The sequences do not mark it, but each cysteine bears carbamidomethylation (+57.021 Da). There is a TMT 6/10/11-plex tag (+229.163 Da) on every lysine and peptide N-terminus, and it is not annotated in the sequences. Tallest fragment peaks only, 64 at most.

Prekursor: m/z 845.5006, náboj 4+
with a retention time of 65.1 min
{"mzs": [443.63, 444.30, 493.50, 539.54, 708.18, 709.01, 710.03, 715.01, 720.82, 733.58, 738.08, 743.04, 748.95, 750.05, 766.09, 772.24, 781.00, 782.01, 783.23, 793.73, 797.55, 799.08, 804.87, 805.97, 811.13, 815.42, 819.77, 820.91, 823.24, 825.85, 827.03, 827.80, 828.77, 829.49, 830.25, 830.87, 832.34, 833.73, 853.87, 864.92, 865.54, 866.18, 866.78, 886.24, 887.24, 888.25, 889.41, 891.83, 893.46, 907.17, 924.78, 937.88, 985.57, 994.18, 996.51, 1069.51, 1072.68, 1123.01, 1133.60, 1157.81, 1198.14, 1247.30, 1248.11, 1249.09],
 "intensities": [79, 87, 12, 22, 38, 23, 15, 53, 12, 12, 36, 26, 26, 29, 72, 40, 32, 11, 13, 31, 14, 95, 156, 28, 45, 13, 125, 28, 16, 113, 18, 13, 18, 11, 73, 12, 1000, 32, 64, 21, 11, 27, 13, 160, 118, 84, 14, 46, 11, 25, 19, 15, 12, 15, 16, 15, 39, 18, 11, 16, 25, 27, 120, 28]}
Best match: KPRPVSQLVAQQVTQQFVPPTQSK
Reliability: 75%
Measured neutral mass: 3377.973 Da
Ion assignments:
886.24	y6
832.34	b11++
799.08	b17+++
1247.30	b18++

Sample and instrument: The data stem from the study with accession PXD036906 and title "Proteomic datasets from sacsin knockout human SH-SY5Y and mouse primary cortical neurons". The sample under study is from Mus musculus. Digestion was done with trypsin. Fragmentation | CID. Expect fragment mass errors of up to 0.5 m/z.